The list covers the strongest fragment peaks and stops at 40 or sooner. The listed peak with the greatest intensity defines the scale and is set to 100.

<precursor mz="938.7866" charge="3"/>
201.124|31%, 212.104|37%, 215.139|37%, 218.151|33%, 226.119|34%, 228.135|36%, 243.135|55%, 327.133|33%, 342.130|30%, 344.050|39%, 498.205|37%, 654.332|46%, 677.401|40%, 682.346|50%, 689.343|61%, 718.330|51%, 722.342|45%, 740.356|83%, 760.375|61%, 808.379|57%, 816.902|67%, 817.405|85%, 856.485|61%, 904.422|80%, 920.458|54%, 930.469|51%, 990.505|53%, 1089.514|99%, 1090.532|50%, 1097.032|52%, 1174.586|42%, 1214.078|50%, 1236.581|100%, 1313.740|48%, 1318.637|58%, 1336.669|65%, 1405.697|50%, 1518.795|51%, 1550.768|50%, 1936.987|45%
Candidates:
1. SGPFGQLFRPDNYVFGQSGAGNNWAK, probability 90%
PTMs: none
Mass error: +2.5 ppm
Explained intensity: 37%
Backbone bonds with an ion: 9 of 25
Residues the ladder does not order: S1-R9, P10-Y13, G16-Q17, G21-W24, A25-K26
Ions assigned: 218.15 (y2) | 689.34 (y6) | 760.38 (y7) | 817.41 (y8) | 904.42 (y9) | 1089.51 (y11) | 1236.58 (y12) | 990.51 (b9) | 740.36 (b13²⁺) | 201.12 (y2-NH3) | 1318.64 (y13-NH3) | 327.13 (internal PDN)

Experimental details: Proteolysis: trypsin. Fragmentation: HCD.